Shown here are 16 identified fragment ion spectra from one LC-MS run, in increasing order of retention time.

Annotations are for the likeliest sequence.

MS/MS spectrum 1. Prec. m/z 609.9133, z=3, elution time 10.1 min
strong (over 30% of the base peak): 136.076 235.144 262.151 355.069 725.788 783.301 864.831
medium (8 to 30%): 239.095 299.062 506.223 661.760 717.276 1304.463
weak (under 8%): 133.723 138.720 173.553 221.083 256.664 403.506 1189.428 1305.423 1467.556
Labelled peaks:
136.076	Imm-Y
235.144	a2
262.151	y2
506.223	b4
661.760	b11++
717.276	b12-H2O++
725.788	y12++
783.301	y13++
864.831	y14++
Interpretation: VYDQGRDDEEDEDSR
Est. probability: 90%
Calculated mass: 1826.7191 Da
Protein's organism: Paracoccus denitrificans

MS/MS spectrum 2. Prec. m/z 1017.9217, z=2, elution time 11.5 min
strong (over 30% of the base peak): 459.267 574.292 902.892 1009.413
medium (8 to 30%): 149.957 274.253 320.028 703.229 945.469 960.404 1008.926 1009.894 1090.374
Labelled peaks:
459.267	y4
574.292	y5
703.229	b6
902.892	y17++
945.469	y9
960.404	y18++
1009.413	p-NH3++
1090.374	b10
Interpretation: DDHGYDQSGDGGEKDGINR
Est. probability: 90%
Calculated mass: 2033.8311 Da
Protein's organism: Paracoccus denitrificans

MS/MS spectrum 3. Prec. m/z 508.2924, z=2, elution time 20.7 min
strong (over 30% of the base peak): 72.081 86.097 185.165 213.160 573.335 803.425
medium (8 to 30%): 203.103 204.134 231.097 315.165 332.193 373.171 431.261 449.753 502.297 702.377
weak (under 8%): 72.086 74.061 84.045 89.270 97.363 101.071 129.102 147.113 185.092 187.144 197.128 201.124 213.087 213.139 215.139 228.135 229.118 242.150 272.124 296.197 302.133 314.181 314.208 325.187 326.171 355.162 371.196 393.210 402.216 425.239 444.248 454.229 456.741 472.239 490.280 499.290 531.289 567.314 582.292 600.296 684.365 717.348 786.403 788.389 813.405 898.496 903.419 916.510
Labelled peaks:
72.081	Imm-V
74.061	Imm-T
84.045	Imm-E-H2O
86.097	Imm-L/I
101.071	Imm-Q
129.102	y1-H2O
147.113	y1
185.165	a2
187.144	internal LT-CO
197.128	internal LT-H2O
203.103	internal TE-CO
204.134	y2
213.087	internal TE-H2O
213.160	b2
215.139	internal LT
228.135	internal VQ
231.097	internal TE
242.150	internal AAV
272.124	internal EAA
296.197	b3-H2O
302.133	internal TEA
314.181	y3-H2O
314.208	b3
315.165	y3-NH3
332.193	y3
373.171	internal TEAA
393.210	y8-H2O++
402.216	y8++
425.239	b4-H2O
431.261	y4
449.753	y9-H2O++
499.290	p-H2O++
502.297	y5
567.314	b6-H2O
573.335	y6
684.365	y7-H2O
702.377	y7
786.403	y8-NH3
803.425	y8
898.496	y9-H2O
916.510	y9
Interpretation: VLTEAAVQGK
Est. probability: 99%
Calculated mass: 1014.5710 Da
Protein's organism: Paracoccus denitrificans

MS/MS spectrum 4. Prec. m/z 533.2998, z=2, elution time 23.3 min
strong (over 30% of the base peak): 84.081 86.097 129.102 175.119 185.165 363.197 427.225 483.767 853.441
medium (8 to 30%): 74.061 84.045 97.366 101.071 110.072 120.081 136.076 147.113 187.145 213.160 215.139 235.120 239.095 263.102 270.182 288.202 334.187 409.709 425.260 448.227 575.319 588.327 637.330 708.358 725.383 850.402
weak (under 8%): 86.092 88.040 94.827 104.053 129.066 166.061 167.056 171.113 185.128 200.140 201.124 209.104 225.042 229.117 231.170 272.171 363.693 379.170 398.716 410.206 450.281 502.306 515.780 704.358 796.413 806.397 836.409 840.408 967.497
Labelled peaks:
86.097	Imm-L/I
101.071	internal GA-CO
110.072	Imm-H
129.066	internal GA
136.076	Imm-Y
171.113	internal LG
175.119	y1
185.165	a2
209.104	internal AH
213.160	b2
270.182	b3
288.202	y2
363.197	y5++
398.716	y6++
425.260	y3
427.225	y7++
483.767	y8++
588.327	y4
708.358	y5-NH3
725.383	y5
796.413	y6
836.409	y7-NH3
853.441	y7
Interpretation: VLGAHYHLR
Est. probability: 99%
Calculated mass: 1064.5879 Da
Protein's organism: Paracoccus denitrificans

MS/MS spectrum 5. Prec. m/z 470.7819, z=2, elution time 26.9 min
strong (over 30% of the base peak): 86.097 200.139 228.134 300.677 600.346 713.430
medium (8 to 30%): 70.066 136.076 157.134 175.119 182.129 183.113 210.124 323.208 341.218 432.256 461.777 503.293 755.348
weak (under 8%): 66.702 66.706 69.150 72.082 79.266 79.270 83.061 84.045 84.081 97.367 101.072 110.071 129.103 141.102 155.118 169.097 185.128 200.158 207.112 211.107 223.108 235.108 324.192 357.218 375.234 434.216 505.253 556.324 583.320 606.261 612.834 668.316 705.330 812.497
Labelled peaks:
70.066	Imm-P
72.082	Imm-V
84.045	Imm-Q-NH3
86.097	Imm-L/I
101.072	a1
141.102	internal PA-CO
169.097	internal PA
175.119	y1
200.139	a2
210.124	b2-H2O
211.107	b2-NH3
228.134	b2
300.677	y6++
323.208	b3-H2O
324.192	b3-NH3
341.218	b3
357.218	y7++
375.234	y3
432.256	y4
461.777	p-H2O++
503.293	y5
583.320	y6-NH3
600.346	y6
713.430	y7
812.497	y8
Interpretation: QVLPAGTVR
Est. probability: 99%
Calculated mass: 939.5502 Da
Protein's organism: Paracoccus denitrificans
Probable second peptide in the scan: ALSYAMQR [z=2] - b2 185.128, y3 434.216, y4 505.253, y5 668.316, y6 755.348

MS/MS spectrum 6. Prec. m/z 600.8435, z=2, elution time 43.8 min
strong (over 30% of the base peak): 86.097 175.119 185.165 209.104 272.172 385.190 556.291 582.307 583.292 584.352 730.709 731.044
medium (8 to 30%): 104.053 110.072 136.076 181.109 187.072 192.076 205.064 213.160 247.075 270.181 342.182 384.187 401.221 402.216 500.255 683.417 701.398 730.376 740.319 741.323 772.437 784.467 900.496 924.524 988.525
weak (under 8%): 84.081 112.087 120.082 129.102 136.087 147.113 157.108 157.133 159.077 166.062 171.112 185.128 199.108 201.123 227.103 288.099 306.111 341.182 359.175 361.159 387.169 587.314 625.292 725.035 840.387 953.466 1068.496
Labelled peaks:
86.097	Imm-L/I
104.053	Imm-M
112.087	Imm-R-NH3
157.108	y1-H2O
175.119	y1
185.165	a2
213.160	b2
270.181	b3
288.099	internal GM(+15.99)T-H2O
306.111	internal GM(+15.99)T
500.255	b5-H2O
584.352	y5
683.417	y6
784.467	y7
924.524	y9-CH4SO
988.525	y9
Interpretation: VLGM(+15.99)TVPQALR
Est. probability: 99%
Calculated mass: 1199.6696 Da
Protein's organism: Paracoccus denitrificans

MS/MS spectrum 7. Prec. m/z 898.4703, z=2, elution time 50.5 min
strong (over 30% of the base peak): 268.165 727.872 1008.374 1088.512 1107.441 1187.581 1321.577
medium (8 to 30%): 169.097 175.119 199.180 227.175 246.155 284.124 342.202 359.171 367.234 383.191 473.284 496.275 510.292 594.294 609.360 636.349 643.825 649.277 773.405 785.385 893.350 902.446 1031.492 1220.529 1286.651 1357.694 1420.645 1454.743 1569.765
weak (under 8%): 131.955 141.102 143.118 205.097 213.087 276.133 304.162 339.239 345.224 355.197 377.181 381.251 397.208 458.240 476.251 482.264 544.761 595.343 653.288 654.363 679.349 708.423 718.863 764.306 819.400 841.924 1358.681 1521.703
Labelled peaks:
141.102	internal PA-CO
169.097	internal PA
175.119	y1
199.180	a2
213.087	internal DP
227.175	b2
246.155	y2
268.165	internal PAV
284.124	internal DPA
342.202	b3
345.224	y3
367.234	internal PAVV
383.191	internal DPAV
397.208	internal LDPA
473.284	y4
510.292	b5
544.761	y9++
594.294	y10++
609.360	b6
636.349	y5
643.825	y11++
679.349	y12++
708.423	b7
718.863	y13-H2O++
727.872	y13++
773.405	y6
785.385	y14++
841.924	y15++
902.446	y7
1031.492	y8
1088.512	y9
1187.581	y10
1286.651	y11
1357.694	y12
1454.743	y13
1569.765	y14
Interpretation: ILDPAVVGEEHYQVAR
Est. probability: 99%
Calculated mass: 1794.9264 Da
Protein's organism: Paracoccus denitrificans

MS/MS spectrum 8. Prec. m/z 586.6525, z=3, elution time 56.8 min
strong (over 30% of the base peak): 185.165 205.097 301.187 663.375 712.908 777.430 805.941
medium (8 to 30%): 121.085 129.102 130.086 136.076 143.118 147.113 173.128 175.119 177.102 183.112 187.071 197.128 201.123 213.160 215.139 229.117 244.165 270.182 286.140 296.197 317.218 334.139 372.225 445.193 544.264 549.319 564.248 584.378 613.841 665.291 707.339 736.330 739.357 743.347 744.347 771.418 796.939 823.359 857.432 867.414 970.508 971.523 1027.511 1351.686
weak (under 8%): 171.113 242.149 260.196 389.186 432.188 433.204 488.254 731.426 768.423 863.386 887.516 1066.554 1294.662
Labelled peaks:
129.102	y1-H2O
130.086	y1-NH3
143.118	internal GL-CO
147.113	y1
171.113	internal GL
177.102	a2
187.071	internal GE
205.097	b2
229.117	internal EV
244.165	y5++
260.196	y2
286.140	internal GEV
317.218	y3
334.139	b3
433.204	b4
549.319	y10++
584.378	y6
613.841	y11++
663.375	y12++
712.908	y13++
768.423	y14-H2O++
777.430	y14++
796.939	y15-H2O++
805.941	y15++
1027.511	b9-H2O
Interpretation: FGEVVEVREEPGLGIK
Est. probability: 99%
Calculated mass: 1756.9359 Da
Protein's organism: Paracoccus denitrificans
Probable second peptide in the scan: VTDEVVYMSATEEMR [z=3] - y1 175.119, b2 201.123, b4 445.193, b5 544.264, y4 564.248, y5 665.291, y6 736.330, y7 823.359

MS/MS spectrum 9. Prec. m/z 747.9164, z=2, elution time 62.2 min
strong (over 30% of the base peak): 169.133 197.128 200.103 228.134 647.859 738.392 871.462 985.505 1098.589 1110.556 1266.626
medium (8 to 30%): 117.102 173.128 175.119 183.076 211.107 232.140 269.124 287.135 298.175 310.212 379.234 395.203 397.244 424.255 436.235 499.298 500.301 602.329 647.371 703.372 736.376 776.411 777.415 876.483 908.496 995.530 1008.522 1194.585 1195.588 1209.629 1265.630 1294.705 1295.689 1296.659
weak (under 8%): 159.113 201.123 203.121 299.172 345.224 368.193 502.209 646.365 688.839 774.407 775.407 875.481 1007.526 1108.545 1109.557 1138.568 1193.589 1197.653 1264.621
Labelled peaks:
173.128	a2
175.119	y1
201.123	b2
232.140	y2
298.175	b3
310.212	internal LPV
345.224	y3
379.234	b4-H2O
397.244	b4
424.255	internal PVLN
436.235	y9++
602.329	y6
647.859	y13++
703.372	y7
774.407	y8
871.462	y9
876.483	b9-NH3
985.505	y10
1098.589	y11
1197.653	y12
1294.705	y13
Interpretation: SLPVLNPATGAEIGR
Est. probability: 99%
Calculated mass: 1493.8202 Da
Protein's organism: Paracoccus denitrificans
Probable second peptide in the scan: AQSVDSGLPFVYGR [z=2] - b2 200.103, b3 287.135, y3 395.203, y6 738.392, y8 908.496, y9 995.530, y10 1110.556, y11 1209.629, b12 1264.621, y12 1296.659

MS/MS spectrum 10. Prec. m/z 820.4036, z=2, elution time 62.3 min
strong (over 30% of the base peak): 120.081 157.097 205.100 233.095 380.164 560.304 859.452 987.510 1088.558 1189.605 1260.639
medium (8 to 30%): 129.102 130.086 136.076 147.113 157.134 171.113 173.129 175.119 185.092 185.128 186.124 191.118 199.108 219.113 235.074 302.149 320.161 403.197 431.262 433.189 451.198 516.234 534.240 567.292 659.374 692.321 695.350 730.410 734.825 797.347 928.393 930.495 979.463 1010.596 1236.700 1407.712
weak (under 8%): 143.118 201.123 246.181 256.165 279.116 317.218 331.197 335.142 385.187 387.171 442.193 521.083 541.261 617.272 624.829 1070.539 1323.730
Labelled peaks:
120.081	Imm-F
129.102	y1-H2O
130.086	y1-NH3
143.118	internal AV-CO
147.113	y1
171.113	internal AV
191.118	internal FA-CO
205.100	a2
219.113	internal FA
233.095	b2
246.181	y2
279.116	internal MF
302.149	internal FAT-H2O
317.218	y3
320.161	internal FAT
380.164	b3
431.262	y4
433.189	b4-H2O
451.198	b4
534.240	b5-H2O
560.304	y5
659.374	y6
695.350	y14-H2O++
730.410	y7
859.452	y8
930.495	y9
987.510	y10
1070.539	y11-H2O
1088.558	y11
1189.605	y12
1260.639	y13
1407.712	y14
Interpretation: TMFATTGAEAVENAVK
Est. probability: 99%
Calculated mass: 1638.7923 Da
Protein's organism: Paracoccus denitrificans

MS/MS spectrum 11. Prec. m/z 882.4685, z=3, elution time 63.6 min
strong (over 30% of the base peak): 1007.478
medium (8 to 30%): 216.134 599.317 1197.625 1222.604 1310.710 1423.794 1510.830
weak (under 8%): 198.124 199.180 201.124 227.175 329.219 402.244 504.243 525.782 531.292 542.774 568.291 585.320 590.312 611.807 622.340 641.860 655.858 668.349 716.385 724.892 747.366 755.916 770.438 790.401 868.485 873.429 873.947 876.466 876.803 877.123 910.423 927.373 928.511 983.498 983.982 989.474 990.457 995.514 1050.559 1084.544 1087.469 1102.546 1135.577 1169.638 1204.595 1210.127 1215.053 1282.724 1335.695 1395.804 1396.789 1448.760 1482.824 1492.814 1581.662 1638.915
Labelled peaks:
198.124	internal SK-H2O
199.180	a2
201.124	internal IS
216.134	internal SK
227.175	b2
329.219	internal ISK
402.244	y3
504.243	y8++
525.782	b10++
531.292	y4
568.291	y9++
590.312	b11-H2O++
599.317	b11++
611.807	y10++
655.858	b12++
668.349	y11++
716.385	y12-NH3++
724.892	y12++
747.366	y6
755.916	b14++
868.485	b16++
876.466	p-H2O+++
876.803	p-H2O+++ isotope
910.423	y7
989.474	y8-H2O
990.457	y8-NH3
995.514	y17++
1007.478	y8
1050.559	b10
1135.577	y9
1169.638	a11
1197.625	b11
1204.595	y10-H2O
1210.127	y21++
1222.604	y10
1282.724	a12
1310.710	b12
1335.695	y11
1395.804	a13
1423.794	b13
1482.824	a14
1492.814	b14-H2O
1510.830	b14
1638.915	b15
Interpretation: LLTGDRPEPAFLISKPYSEEQVR
Est. probability: 99%
Calculated mass: 2644.3861 Da
Protein's organism: Paracoccus denitrificans

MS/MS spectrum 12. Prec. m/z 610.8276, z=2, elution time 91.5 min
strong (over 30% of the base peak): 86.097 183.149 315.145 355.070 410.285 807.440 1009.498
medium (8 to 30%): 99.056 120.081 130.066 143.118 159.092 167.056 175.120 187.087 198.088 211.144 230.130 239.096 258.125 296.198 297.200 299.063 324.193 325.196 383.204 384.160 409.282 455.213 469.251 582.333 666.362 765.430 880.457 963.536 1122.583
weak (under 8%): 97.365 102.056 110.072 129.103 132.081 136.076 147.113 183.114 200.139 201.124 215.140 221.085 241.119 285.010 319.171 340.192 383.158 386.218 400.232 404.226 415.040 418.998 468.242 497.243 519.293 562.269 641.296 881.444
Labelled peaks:
86.097	Imm-L/I
120.081	Imm-F
129.103	y1-H2O
147.113	y1
159.092	Imm-W
230.130	a2
258.125	b2
315.145	b3
404.226	y7++
562.269	internal PLTCF
807.440	y7
963.536	y9
Interpretation: AWGVPLTCFVK
Est. probability: 90%
Protein's organism: Paracoccus denitrificans

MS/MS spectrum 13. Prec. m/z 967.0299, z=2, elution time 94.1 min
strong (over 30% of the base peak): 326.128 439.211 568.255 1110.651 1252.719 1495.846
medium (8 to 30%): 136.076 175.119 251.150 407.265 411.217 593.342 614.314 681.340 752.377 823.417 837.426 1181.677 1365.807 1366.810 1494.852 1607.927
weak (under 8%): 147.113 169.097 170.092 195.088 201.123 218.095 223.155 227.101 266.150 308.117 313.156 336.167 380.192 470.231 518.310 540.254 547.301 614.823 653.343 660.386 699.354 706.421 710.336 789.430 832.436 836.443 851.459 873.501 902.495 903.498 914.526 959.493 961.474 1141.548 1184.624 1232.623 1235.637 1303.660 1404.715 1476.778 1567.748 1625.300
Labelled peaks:
147.113	y1
169.097	internal AP
195.088	internal GH
223.155	internal HI-CO
251.150	internal HI
308.117	b3-H2O
326.128	b3
380.192	internal HIE
407.265	y3
411.217	a4
439.211	b4
518.310	internal PVAHI
568.255	b5
593.342	y4
614.314	b12++
653.343	a6
681.340	b6
706.421	y5
752.377	b7
823.417	b8
837.426	b15++
914.526	y7
1110.651	y9
1181.677	y10
1252.719	y11
1365.807	y12
1366.810	y12 isotope
1494.852	y13
1495.846	y13 isotope
1607.927	y14
Interpretation: MGHIELAAPVAHIWFLK
Est. probability: 99%
Calculated mass: 1932.0444 Da
Protein's organism: Paracoccus denitrificans

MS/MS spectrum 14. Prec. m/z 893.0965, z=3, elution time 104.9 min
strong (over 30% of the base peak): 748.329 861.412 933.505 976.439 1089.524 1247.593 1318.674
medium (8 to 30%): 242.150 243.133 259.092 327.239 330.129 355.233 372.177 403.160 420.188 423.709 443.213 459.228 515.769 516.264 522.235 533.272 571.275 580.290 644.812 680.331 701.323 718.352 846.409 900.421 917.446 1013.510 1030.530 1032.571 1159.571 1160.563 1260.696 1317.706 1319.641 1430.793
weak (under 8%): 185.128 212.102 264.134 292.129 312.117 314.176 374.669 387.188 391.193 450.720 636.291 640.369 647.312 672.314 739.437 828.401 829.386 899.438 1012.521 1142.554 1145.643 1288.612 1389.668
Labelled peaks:
243.133	internal LE
259.092	internal EE
264.134	a2
292.129	b2
312.117	internal EEA-H2O
330.129	internal EEA
372.177	internal LEE
374.669	y6++
387.188	internal SALD
391.193	y3
403.160	b3-NH3
420.188	b3
443.213	internal ALEE
522.235	y4
533.272	b4
647.312	b5
701.323	b6-NH3
718.352	b6
748.329	y6
828.401	b7-H2O
829.386	b7-NH3
846.409	b7
861.412	y7
899.438	b8-H2O
900.421	b8-NH3
917.446	b8
976.439	y8
1012.521	b9-H2O
1013.510	b9-NH3
1030.530	b9
1089.524	y9
1142.554	b10-NH3
1159.571	b10
1160.563	y10
1247.593	y11
1288.612	b11
1389.668	y13
Interpretation: QYQINAQALEEAASALDLPEMTDR
Est. probability: 99%
Calculated mass: 2676.2701 Da
Protein's organism: Paracoccus denitrificans
Probable second peptide in the scan: IAGLIGDLVPAEAAFSLK [z=2] - b2 185.128, b3 242.150, b4 355.233, b7 640.369, y9 933.505, y10 1032.571, y13 1317.706, y14 1430.793

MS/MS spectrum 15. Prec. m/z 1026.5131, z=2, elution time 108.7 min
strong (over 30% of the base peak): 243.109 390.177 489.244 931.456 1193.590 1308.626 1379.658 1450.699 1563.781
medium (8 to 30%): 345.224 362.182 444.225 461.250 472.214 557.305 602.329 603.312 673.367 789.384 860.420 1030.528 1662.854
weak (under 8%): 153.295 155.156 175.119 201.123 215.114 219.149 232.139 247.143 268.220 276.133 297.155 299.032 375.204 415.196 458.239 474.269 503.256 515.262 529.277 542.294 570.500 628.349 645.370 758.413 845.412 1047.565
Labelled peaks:
175.119	y1
215.114	a3
219.149	internal FV-CO
232.139	y2
243.109	b3
247.143	internal FV
276.133	internal QF
345.224	y3
362.182	a4
375.204	internal QFV
390.177	b4
461.250	a5
472.214	b5-NH3
474.269	y4
489.244	b5
602.329	b6
603.312	y5
645.370	a7
673.367	b7
789.384	y6
860.420	y7
931.456	y8
1030.528	y9
1193.590	y10
1308.626	y11
1379.658	y12
1450.699	y13
1563.781	y14
1662.854	y15
Interpretation: GGQFVLAADYVAAWEELGR
Est. probability: 99%
Calculated mass: 2051.0112 Da
Protein's organism: Paracoccus denitrificans

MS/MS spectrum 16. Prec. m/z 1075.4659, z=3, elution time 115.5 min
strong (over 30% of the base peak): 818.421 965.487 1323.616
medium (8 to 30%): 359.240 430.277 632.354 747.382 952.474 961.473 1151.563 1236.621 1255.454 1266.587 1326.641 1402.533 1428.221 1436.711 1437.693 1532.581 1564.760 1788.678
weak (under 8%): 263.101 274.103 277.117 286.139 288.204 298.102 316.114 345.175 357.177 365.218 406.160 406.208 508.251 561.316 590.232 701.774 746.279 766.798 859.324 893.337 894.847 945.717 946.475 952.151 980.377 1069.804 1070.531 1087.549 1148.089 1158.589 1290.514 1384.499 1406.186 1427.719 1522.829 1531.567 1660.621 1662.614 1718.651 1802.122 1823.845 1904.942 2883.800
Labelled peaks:
263.101	b2
274.103	internal GES
277.117	internal FE
286.139	internal IGD
288.204	y2
298.102	internal EEG-H2O
316.114	internal EEG
357.177	internal AIGD
359.240	y3
406.160	internal FEE
430.277	y4
561.316	y5
632.354	y6
701.774	b13++
746.279	b7-H2O
747.382	y7
818.421	y8
859.324	b16++
893.337	b8
894.847	b17++
965.487	y9
980.377	b9
1151.563	y10
1255.454	b12
1266.587	y11
1323.616	y12
1402.533	b13
1436.711	y13
1531.567	b14
1564.760	y15
1660.621	b15
1788.678	b17
Interpretation: FDYSGHGESSGMFEEGAIGDWFADAMAAIR
Est. probability: 99%
Calculated mass: 3223.3651 Da
Protein's organism: Paracoccus denitrificans

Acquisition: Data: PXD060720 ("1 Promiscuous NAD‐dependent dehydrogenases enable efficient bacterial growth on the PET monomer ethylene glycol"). organism=Paracoccus denitrificans SD1. The sample: material: cells. Proteolytic enzyme: trypsin. Spectra were acquired by HCD fragmentation; the instrument was Orbitrap Exploris 480.